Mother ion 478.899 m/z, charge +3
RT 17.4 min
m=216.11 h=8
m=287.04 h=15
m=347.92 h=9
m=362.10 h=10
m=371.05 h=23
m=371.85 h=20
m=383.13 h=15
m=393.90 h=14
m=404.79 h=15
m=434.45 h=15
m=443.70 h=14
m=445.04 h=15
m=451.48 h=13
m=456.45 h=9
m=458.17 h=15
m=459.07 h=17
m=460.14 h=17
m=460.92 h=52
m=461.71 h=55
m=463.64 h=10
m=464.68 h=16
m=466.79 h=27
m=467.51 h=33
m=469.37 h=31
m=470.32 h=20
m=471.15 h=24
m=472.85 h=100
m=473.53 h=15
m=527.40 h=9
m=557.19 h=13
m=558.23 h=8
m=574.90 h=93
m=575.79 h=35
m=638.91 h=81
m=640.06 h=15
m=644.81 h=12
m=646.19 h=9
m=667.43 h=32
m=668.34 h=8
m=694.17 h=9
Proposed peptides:
#1 TGGAPSAAC[Carbamidomethyl]C[Carbamidomethyl]AGVKK - very likely, 90%
Chemical formula: C57H99N19O20S2 | Matched intensity: 42% | Bonds covered: 7 of 14 | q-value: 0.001 | Measured neutral mass: 1433.675 Da
Marked peaks:
472.85 parent-18^3
574.90 y11^2
638.91 y13^2
467.51 b10^2
667.43 y14^2
471.15 b6
287.04 b4
644.81 b14^2
216.11 b3

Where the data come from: Cleaved with trypsin. Fragmentation: CID. Fragment m/z values are accurate only to about 0.5.